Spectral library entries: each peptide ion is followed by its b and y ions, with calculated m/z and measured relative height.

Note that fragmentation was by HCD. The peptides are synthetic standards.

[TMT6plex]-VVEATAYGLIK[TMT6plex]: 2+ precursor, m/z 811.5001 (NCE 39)
    1293.762  1999 y10
    1246.724  500 b10
    1194.693  1600 y9
    1133.640  2300 b9
    1065.651  1899 y8
    1020.556  3200 b8
    994.613  2300 y7
    963.535  2099 b7
    893.566  2199 y6
    822.529  3000 y5
    800.472  4099 b6
    729.434  3999 b5
    659.465  4199 y4
    628.387  4199 b4
    602.444  1400 y3
    557.350  6801 b3
    489.360  3798 y2
    428.307  4799 b2
    376.276  8598 y1
    329.239  9999 b1

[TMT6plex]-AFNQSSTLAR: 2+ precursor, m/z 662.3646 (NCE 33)
    1149.610  1400 b9
    1078.573  1100 b8
    1023.522  2099 y9
    965.489  1700 b7
    876.453  1300 y8
    864.441  900 b6
    777.409  1100 b5
    762.410  800 y7
    690.377  1400 b4
    634.352  1400 y6
    562.319  1700 b3
    547.320  700 y5
    460.288  400 y4
    448.276  2099 b2
    359.240  700 y3
    301.207  6298 b1
    246.156  900 y2
    175.119  9999 y1

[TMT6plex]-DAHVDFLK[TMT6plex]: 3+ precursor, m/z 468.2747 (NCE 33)
    914.457  100 b6
    850.524  800 y5
    767.389  700 b5
    751.455  5097 y4
    652.362  200 b4
    636.428  3999 y3
    553.293  6601 b3
    494.295  100 y6^2
    489.360  4099 y2
    457.732  800 b6^2
    416.234  4599 b2
    384.198  9999 b5^2
    376.276  5400 y1
    345.197  1300 b1
    326.684  900 b4^2
    277.150  6699 b3^2

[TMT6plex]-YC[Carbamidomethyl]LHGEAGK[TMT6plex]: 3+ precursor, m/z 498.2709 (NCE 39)
    827.457  500 y6
    803.407  300 b4
    690.398  8798 y5
    666.348  7597 b3
    633.377  2300 y4
    553.264  9999 b2
    504.334  5898 y3
    495.239  1700 b6^2
    433.297  4199 y2
    430.718  2400 b5^2
    414.232  900 y6^2
    402.207  2600 b4^2
    393.234  1899 b1
    376.276  1700 y1

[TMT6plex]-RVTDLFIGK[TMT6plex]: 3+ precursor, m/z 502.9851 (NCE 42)
    961.567  600 b6
    814.498  1000 b5
    806.534  500 y5
    701.414  2700 b4
    693.450  800 y4
    586.387  200 b3
    546.381  2700 y3
    537.829  100 b7^2
    481.287  900 b6^2
    433.297  7201 y2
    407.753  1100 b5^2
    386.271  300 b1
    376.276  1100 y1
    351.211  9999 b4^2
    293.697  300 b3^2
    193.639  400 b1^2

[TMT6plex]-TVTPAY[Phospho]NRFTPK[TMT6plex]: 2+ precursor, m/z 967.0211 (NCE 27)
    1602.824  1000 y11
    1503.756  2900 y10
    1460.714  1600 b10
    1402.708  4299 y9
    991.589  700 y6
    942.453  400 b6
    801.916  900 y11^2
    752.382  1500 y10^2
    730.860  600 b10^2
    721.445  900 y4
    701.858  1600 y9^2
    699.424  600 b5
    574.376  1200 y3
    531.334  9999 b3
    473.328  8500 y2
    430.286  7900 b2
    376.276  1100 y1
    331.218  3401 b1

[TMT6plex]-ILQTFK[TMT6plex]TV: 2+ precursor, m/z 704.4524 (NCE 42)
    1065.651  3000 y7
    952.567  1600 y6
    832.513  1500 b5
    824.508  2900 y5
    723.460  2600 y4
    685.445  3601 b4
    595.389  900 b6^2
    584.397  4499 b3
    576.392  3200 y3
    456.338  5698 b2
    343.254  9999 b1

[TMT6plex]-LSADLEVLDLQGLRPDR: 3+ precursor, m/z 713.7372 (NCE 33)
    1185.656  3601 b9
    1070.630  600 b8
    1069.575  200 y9
    983.046  5000 b16^2
    957.545  2199 b7
    954.548  600 y8
    898.979  1800 y16^2
    877.006  1100 b14^2
    858.477  5698 b6
    855.463  200 y15^2
    841.464  200 y7
    762.431  3300 y13^2
    729.434  1800 b5
    705.889  300 y12^2
    641.367  1999 y11^2
    616.350  3999 b4
    591.833  300 y10^2
    535.291  200 y9^2
    501.323  600 b3
    477.778  9999 y8^2
    430.286  600 b2
    421.236  300 y7^2
    387.199  1999 y3
    357.206  200 y6^2
    343.254  2099 b1
    175.119  5400 y1

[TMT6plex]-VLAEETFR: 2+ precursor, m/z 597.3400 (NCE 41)
    872.493  2400 b6
    865.441  4899 y7
    771.445  6601 b5
    752.357  2900 y6
    681.320  900 y5
    642.402  9999 b4
    552.278  3300 y4
    513.360  5698 b3
    442.323  6801 b2
    423.235  3899 y3
    329.239  6601 b1
    322.187  1500 y2
    175.119  7299 y1

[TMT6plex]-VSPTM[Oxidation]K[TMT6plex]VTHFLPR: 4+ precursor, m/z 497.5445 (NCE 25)
    770.431  5000 y6
    687.400  2500 y9^2
    669.383  9999 y5
    659.894  6249 b8^2
    614.371  1250 b4
    613.882  1250 y8^2
    609.370  3750 b7^2
    572.669  2500 b11^3
    559.836  6249 b6^2
    534.974  2500 b10^3
    532.324  9999 y4
    492.285  1250 y10^3
    485.951  5000 b9^3
    416.271  1250 b2
    385.719  2500 y6^2
    385.256  3750 y3
    335.195  5000 y5^2
    272.172  1250 y2
    175.119  1250 y1

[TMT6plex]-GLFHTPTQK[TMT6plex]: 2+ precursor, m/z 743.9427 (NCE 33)
    803.482  1999 y5
    785.451  3999 b5
    702.435  9999 y4
    684.403  3999 b4
    547.344  3999 b3
    400.276  3999 b2
    376.276  3999 y1

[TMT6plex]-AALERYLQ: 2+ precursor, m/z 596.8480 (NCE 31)
    1046.620  793 b7
    933.536  317 b6
    892.489  5078 y7
    821.452  1904 y6
    770.472  476 b5
    708.367  1111 y5
    614.371  4443 b4
    579.325  3650 y4
    523.813  9999 b7^2
    485.328  3650 b3
    467.271  4126 b6^2
    423.224  317 y3
    385.740  7143 b5^2
    372.244  2539 b2
    301.207  2856 b1
    260.160  2380 y2
    147.076  4602 y1

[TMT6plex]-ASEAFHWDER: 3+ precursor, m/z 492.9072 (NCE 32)
    1176.507  100 y9
    960.432  200 y7
    889.395  600 y6
    872.446  400 b6
    742.327  3300 y5
    735.387  8900 b5
    651.801  400 b9^2
    605.268  8500 y4
    588.757  300 y9^2
    588.319  8998 b4
    587.280  3601 b8^2
    529.766  300 b7^2
    517.282  4399 b3
    480.720  400 y7^2
    445.201  400 y6^2
    436.727  1899 b6^2
    419.188  2099 y3
    388.239  500 b2
    371.667  4699 y5^2
    304.162  9999 y2
    301.207  500 b1
    175.119  2300 y1